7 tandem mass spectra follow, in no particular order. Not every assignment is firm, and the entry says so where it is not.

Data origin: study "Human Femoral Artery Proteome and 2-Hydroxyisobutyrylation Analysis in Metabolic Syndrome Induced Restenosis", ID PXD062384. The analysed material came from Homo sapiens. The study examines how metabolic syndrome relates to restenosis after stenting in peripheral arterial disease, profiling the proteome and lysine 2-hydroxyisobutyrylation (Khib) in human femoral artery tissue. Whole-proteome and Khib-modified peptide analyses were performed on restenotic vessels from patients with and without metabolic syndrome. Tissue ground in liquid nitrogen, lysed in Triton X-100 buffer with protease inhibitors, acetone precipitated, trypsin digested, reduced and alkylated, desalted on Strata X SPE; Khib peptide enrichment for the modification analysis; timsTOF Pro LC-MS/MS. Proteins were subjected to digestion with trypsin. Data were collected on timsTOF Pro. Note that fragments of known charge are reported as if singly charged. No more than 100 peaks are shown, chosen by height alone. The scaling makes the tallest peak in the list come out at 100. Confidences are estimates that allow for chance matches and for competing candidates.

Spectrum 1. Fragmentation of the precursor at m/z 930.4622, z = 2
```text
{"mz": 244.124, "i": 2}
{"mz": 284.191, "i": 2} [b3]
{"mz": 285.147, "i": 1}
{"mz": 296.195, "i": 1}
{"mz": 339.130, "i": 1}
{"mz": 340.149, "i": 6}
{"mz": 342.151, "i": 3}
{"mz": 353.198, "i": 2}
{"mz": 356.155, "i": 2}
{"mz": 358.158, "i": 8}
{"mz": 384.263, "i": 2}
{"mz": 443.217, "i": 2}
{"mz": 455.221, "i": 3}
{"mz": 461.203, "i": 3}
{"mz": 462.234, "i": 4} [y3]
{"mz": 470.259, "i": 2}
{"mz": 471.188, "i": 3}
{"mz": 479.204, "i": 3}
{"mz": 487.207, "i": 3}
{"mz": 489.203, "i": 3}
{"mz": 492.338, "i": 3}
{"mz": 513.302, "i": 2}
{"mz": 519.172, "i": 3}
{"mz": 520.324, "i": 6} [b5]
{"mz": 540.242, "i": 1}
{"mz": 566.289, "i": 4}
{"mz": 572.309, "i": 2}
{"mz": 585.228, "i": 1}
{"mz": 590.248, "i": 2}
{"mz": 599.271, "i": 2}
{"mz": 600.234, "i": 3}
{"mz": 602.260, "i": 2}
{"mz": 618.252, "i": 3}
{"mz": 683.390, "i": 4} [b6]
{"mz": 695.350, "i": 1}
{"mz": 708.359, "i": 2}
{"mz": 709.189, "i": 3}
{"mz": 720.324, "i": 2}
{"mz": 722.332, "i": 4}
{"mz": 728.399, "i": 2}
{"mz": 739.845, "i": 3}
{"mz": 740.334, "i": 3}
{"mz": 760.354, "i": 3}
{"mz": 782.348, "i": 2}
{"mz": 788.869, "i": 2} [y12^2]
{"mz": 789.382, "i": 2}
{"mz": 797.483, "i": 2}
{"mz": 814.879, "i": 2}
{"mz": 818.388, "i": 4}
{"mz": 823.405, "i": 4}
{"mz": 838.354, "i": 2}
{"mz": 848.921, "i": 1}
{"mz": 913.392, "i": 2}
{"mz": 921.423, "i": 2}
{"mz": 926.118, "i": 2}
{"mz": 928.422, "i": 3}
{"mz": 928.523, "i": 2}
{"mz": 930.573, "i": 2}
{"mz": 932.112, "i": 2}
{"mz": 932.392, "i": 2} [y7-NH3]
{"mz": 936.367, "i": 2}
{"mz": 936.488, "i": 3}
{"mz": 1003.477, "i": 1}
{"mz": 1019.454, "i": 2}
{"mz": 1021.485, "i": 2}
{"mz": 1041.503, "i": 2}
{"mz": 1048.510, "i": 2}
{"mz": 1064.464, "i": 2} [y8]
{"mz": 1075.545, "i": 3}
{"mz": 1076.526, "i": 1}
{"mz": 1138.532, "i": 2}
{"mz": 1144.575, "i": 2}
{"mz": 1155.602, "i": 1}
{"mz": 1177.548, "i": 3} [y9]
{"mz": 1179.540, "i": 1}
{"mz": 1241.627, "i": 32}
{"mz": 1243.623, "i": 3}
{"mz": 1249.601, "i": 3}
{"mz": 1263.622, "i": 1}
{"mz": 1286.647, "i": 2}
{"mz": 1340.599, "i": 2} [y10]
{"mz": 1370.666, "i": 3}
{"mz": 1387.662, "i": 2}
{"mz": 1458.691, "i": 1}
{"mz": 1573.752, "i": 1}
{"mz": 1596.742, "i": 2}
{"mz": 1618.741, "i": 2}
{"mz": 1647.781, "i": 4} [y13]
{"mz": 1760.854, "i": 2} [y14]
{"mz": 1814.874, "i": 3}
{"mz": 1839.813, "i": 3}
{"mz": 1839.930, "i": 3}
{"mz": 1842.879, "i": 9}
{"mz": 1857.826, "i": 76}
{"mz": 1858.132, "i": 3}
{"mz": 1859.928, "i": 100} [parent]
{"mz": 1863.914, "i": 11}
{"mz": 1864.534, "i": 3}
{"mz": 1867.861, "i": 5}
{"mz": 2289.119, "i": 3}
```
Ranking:
- VIAVHYLDETEQWEK (0.65)

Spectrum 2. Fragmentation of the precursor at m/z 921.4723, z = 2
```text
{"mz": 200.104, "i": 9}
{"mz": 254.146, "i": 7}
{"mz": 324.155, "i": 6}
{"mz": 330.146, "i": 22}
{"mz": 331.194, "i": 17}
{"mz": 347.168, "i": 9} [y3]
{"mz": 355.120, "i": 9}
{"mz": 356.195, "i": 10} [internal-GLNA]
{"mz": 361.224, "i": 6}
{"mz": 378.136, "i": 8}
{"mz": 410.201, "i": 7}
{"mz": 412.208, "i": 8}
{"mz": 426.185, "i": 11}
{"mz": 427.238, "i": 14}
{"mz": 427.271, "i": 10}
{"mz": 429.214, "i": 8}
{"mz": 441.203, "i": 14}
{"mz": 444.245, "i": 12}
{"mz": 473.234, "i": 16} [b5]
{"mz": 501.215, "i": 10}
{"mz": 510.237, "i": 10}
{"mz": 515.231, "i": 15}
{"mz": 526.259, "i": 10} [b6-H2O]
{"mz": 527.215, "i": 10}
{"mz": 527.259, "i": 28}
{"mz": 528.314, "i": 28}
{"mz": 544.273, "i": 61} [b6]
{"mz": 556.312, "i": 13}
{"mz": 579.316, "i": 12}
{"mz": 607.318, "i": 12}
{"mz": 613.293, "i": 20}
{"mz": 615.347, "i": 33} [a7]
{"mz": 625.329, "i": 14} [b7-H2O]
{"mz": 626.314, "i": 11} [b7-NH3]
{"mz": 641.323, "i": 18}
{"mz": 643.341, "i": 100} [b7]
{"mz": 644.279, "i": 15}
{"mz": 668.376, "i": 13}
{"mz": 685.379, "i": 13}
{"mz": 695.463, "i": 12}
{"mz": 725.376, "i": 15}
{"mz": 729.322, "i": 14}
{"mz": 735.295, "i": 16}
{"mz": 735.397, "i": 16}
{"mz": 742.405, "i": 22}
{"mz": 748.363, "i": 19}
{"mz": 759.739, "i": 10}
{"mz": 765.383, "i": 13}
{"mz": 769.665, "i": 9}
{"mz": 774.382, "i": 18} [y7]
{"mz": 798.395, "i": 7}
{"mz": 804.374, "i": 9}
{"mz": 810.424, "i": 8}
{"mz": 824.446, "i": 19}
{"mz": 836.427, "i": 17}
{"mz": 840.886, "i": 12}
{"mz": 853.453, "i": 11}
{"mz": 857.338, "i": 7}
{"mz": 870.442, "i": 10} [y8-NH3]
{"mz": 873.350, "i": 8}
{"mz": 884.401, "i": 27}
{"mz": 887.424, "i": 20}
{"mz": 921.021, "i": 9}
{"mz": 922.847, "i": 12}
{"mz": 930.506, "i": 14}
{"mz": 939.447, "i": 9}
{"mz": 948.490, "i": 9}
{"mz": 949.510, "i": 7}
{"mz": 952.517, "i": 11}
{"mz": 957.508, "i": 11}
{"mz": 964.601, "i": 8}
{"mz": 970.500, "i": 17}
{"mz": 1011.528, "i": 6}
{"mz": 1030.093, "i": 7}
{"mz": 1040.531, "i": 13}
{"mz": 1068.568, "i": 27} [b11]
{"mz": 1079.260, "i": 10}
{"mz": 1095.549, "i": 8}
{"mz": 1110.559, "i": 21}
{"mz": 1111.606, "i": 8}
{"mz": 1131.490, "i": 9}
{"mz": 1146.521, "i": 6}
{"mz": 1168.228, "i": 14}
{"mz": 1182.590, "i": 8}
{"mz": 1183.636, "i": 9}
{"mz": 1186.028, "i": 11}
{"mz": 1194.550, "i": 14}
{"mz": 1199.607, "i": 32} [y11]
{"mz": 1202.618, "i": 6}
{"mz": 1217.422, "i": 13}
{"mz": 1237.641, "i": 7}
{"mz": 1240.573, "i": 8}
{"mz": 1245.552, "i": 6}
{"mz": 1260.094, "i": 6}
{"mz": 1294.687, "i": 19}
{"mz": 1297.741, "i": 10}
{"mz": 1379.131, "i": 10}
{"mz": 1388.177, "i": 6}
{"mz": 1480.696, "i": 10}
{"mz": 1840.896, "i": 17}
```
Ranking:
- STGLNAVPSQILEGQWAA (0.90)
Monoisotopic mass: 1840.9319 Da
Matched intensity: 25%
Cleavage: one end was not made by the enzyme

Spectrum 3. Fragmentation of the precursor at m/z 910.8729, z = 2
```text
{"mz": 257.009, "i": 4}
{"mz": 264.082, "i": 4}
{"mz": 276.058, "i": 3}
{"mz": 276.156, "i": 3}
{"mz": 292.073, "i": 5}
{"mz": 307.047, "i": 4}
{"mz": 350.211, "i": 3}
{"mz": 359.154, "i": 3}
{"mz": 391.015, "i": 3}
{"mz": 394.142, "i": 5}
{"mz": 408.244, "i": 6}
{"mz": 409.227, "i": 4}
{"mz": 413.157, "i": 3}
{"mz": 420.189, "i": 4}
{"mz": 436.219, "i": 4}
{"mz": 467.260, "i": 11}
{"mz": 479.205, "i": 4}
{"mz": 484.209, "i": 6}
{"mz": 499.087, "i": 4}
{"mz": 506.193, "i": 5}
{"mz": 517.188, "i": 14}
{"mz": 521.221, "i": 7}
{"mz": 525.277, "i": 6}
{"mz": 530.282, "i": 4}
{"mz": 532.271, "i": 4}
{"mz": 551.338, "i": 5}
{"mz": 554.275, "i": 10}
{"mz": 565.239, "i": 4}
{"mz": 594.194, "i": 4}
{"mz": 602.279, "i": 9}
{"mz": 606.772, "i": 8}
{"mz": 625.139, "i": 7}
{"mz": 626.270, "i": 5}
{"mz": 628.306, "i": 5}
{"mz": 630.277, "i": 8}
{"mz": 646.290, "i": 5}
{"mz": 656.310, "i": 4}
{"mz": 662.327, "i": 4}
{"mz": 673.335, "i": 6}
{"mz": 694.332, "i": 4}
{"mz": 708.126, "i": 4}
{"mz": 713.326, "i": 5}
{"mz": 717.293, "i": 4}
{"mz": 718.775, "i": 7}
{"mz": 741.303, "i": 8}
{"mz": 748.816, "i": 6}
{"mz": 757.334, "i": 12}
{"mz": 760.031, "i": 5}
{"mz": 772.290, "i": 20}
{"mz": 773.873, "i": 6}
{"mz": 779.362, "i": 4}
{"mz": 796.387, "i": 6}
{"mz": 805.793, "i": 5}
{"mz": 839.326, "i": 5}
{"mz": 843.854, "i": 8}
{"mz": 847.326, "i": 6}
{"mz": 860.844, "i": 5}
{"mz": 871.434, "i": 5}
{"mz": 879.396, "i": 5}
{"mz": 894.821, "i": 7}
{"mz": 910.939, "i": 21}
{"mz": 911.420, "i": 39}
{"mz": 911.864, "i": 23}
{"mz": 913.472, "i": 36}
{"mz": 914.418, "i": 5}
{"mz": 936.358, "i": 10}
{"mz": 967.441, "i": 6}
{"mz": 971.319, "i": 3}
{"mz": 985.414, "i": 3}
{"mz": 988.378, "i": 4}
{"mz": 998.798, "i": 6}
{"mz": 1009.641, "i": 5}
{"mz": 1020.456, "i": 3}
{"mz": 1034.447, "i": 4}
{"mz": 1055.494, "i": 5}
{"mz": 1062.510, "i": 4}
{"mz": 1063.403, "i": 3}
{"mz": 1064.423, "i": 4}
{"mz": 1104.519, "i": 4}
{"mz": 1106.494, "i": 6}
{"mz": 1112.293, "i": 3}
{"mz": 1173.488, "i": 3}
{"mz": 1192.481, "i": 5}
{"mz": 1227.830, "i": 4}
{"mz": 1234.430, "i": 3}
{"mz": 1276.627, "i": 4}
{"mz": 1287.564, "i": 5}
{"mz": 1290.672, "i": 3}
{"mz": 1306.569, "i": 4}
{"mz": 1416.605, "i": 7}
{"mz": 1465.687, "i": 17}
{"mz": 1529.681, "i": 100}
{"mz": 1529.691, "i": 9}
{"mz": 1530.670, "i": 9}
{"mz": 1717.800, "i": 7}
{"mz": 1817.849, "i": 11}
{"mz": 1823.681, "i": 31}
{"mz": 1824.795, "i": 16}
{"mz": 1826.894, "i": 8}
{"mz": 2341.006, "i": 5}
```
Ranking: no confident match

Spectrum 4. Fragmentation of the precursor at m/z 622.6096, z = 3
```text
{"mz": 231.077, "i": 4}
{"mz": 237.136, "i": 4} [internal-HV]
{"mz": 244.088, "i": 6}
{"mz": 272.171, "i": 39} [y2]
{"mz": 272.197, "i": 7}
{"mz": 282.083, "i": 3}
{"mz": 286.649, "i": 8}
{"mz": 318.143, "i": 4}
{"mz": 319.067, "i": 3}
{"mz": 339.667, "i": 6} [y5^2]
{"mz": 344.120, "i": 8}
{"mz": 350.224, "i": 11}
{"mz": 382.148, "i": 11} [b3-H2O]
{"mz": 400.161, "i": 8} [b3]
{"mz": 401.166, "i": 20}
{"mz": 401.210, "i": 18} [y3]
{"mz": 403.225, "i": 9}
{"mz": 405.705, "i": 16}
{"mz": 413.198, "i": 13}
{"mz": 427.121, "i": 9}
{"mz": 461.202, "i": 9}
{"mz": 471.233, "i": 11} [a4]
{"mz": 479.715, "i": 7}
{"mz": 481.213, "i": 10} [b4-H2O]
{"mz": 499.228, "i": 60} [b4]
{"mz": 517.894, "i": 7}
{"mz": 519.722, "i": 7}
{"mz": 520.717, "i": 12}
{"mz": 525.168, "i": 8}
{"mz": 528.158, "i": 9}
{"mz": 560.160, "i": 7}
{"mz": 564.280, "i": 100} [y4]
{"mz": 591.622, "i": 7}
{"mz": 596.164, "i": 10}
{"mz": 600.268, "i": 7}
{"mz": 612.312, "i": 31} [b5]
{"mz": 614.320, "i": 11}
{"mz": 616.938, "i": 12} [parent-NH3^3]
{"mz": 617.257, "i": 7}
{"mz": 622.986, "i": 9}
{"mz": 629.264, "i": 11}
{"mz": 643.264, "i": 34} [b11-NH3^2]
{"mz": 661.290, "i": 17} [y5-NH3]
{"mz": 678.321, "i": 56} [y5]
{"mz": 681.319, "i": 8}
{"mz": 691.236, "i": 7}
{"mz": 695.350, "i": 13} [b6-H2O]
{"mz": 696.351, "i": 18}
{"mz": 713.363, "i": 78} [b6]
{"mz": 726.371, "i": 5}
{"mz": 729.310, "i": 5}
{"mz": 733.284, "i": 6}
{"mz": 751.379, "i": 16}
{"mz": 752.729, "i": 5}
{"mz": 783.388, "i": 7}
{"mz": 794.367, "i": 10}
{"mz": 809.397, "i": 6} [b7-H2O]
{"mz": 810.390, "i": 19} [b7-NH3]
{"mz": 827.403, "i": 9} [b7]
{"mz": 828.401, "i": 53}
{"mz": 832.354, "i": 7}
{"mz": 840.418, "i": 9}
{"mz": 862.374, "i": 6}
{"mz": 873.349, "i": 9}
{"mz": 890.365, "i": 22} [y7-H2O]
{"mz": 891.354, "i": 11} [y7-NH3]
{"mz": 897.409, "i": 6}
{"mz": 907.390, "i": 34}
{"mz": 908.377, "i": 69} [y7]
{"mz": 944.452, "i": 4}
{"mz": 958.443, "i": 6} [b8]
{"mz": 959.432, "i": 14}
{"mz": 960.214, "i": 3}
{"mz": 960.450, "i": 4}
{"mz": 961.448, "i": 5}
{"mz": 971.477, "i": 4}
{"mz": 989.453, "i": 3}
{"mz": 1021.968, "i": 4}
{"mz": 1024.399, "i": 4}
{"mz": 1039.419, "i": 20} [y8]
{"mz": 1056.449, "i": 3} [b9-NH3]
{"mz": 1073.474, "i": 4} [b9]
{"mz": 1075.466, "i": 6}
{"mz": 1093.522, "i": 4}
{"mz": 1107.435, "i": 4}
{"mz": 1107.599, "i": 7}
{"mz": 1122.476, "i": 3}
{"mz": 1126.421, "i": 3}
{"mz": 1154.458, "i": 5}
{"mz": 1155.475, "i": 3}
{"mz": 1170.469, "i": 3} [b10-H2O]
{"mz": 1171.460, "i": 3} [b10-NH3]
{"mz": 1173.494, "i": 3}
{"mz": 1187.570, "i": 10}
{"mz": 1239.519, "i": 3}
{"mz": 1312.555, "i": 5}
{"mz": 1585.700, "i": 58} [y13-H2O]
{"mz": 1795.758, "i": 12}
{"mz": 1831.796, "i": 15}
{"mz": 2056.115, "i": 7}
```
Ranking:
- FDHVITNMN(deam)N(deam)NYEPR (0.98)
Monoisotopic mass: 1864.8050 Da
Matched intensity: 55%

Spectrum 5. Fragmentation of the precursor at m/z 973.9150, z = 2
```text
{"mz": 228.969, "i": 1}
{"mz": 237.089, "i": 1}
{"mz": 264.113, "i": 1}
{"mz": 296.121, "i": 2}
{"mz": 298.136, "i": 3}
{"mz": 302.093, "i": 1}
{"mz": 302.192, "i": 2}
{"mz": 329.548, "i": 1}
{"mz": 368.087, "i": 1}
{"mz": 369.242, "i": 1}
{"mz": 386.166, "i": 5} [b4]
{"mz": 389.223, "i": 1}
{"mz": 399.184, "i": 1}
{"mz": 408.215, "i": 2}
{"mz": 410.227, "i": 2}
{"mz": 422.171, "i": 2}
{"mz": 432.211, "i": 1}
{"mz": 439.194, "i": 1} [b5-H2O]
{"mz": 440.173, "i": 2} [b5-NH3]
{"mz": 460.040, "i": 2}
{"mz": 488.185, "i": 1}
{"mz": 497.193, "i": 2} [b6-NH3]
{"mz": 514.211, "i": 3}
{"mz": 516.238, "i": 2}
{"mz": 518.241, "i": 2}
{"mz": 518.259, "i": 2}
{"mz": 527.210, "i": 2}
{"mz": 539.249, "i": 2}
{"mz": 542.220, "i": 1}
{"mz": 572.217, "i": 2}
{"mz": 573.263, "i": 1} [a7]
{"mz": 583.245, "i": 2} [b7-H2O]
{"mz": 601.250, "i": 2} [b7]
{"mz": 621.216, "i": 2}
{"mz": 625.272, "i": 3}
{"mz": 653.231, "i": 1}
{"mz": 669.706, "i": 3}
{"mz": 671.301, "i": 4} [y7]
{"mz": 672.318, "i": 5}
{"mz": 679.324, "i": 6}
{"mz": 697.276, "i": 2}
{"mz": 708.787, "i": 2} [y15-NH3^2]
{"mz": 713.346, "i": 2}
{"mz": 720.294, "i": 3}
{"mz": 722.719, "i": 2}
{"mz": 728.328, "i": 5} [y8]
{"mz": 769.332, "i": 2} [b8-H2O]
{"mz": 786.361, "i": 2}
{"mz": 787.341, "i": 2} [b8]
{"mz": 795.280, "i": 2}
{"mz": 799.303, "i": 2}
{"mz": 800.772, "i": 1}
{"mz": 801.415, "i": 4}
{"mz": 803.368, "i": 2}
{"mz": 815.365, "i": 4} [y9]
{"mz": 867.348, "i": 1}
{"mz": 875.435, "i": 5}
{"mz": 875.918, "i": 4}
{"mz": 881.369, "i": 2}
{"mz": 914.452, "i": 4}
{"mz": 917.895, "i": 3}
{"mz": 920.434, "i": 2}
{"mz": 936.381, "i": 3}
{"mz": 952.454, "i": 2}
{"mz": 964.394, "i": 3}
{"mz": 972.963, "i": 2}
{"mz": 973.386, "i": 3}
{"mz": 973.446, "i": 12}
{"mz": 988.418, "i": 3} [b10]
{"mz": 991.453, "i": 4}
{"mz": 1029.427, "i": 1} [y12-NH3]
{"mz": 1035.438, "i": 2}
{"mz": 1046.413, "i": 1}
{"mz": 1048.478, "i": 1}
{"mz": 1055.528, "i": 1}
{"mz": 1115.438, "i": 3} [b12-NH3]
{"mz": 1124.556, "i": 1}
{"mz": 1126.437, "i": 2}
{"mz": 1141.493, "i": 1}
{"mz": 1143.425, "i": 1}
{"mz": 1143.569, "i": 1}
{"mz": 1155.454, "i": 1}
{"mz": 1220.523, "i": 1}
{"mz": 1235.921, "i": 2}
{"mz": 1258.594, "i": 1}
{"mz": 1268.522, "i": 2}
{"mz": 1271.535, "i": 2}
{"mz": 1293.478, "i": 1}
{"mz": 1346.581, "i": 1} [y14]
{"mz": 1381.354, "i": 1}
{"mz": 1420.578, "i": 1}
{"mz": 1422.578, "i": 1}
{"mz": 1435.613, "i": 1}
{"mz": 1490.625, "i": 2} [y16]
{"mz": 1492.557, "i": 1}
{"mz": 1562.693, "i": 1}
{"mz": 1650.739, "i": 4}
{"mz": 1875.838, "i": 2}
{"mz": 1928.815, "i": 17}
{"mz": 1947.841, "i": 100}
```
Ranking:
- NPSSAGSWNSGSSGPGSTGN(-nh3)R (0.35)

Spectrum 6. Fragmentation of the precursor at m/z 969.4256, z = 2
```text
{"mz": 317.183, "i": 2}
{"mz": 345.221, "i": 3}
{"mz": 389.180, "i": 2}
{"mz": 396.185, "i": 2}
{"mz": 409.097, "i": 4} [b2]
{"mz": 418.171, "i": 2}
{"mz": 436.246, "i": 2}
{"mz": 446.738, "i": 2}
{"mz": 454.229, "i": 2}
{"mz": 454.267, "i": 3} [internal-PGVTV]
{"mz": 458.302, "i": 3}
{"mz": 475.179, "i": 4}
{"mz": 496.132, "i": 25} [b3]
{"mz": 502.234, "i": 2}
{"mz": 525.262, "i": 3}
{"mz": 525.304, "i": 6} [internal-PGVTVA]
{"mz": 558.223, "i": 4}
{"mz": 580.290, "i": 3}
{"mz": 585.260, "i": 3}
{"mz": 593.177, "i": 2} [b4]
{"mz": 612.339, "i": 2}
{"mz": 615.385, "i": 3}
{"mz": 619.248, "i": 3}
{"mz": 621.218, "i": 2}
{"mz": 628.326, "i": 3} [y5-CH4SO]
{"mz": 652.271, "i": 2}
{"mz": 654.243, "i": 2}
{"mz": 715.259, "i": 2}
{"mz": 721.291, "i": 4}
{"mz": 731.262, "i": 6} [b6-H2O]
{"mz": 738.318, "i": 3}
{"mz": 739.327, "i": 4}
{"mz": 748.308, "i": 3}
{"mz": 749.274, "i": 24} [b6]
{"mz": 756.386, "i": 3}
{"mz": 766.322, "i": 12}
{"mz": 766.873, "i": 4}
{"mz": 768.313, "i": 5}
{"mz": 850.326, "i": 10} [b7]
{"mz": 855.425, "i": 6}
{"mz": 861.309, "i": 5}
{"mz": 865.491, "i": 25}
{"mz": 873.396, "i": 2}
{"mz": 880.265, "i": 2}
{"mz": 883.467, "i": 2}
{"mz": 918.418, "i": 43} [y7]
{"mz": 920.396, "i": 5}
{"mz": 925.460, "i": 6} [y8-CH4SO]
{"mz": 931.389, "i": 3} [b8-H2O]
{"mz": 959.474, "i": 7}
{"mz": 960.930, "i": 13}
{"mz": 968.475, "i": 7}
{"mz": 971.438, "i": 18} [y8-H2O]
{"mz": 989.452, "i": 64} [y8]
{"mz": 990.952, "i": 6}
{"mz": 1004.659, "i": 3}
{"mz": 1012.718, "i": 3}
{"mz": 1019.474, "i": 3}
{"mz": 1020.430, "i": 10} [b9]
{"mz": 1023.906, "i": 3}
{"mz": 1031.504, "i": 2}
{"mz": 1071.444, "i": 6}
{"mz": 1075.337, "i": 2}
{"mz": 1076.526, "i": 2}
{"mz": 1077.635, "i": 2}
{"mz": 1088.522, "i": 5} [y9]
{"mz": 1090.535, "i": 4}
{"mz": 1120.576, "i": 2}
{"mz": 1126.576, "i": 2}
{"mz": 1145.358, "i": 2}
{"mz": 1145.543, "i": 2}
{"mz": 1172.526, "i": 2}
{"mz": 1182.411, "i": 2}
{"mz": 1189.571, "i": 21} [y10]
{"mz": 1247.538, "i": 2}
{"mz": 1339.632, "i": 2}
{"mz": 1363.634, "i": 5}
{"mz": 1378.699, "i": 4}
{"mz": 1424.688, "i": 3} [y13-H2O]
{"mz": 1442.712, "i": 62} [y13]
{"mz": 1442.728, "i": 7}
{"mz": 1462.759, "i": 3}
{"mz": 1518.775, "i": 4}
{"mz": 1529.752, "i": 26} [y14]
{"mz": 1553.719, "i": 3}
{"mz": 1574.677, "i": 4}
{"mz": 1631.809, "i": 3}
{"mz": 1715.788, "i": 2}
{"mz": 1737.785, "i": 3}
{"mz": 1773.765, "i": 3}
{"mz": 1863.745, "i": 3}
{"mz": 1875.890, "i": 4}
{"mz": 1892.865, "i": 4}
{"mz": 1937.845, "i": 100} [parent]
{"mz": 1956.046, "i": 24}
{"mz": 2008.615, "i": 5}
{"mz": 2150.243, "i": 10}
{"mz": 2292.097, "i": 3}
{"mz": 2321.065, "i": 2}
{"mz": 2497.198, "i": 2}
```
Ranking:
- C(cys)WSPGVTVAPEM(ox)C(cam)PIR (0.30)

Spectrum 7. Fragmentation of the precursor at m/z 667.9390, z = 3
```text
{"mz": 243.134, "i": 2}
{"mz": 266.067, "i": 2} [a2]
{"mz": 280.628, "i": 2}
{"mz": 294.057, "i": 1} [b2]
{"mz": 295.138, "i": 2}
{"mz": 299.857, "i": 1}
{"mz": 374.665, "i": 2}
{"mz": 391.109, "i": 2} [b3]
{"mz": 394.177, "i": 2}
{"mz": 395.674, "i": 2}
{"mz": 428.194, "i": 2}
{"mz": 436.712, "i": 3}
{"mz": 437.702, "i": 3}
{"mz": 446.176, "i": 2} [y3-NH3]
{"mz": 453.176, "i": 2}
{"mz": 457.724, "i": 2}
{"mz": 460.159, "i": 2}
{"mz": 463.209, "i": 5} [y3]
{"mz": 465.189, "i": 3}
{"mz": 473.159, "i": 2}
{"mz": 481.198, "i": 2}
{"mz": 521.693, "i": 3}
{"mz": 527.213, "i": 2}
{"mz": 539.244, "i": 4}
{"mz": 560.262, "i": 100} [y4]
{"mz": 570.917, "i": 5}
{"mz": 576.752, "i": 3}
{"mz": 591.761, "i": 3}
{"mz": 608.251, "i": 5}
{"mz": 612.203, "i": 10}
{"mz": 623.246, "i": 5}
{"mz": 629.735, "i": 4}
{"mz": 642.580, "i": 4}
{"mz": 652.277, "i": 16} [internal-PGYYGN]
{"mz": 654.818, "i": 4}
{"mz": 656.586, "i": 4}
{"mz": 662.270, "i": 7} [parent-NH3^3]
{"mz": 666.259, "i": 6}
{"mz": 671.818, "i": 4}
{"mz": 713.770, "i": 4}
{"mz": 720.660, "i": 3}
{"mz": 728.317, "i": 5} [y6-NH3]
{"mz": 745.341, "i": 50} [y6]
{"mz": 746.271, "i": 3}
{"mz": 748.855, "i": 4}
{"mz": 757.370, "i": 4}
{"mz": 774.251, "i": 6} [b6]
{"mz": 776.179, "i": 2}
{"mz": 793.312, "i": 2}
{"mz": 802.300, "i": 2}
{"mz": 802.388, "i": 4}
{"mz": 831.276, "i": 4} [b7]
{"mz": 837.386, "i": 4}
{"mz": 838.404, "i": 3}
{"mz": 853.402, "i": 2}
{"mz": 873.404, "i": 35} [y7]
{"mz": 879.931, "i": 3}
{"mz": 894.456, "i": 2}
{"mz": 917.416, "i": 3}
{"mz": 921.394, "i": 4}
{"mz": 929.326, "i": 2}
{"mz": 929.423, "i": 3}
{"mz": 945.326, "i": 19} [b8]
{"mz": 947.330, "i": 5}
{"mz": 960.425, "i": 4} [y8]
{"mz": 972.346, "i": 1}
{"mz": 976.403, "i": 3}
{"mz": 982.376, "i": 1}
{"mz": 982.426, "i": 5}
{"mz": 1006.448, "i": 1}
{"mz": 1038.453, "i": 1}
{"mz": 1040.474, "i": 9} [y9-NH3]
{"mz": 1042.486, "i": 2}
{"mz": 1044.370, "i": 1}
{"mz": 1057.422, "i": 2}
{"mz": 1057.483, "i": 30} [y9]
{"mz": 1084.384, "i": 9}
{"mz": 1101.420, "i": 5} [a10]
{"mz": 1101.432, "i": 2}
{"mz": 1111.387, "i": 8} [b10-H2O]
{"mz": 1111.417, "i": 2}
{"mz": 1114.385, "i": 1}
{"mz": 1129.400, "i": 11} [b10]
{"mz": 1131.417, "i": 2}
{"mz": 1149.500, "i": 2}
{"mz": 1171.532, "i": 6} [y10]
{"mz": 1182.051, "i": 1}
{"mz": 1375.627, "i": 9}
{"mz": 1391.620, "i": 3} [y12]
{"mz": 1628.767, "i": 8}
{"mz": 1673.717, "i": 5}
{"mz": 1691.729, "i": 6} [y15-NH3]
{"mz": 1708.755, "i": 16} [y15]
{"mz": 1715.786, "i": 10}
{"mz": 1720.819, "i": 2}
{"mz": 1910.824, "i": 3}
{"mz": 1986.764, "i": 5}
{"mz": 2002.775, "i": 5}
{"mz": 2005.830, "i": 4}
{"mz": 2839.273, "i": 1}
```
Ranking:
- C(cys)APGYYGNPSQGQPC(cam)QR (0.85)
Monoisotopic mass: 2000.7928 Da
Matched intensity: 59%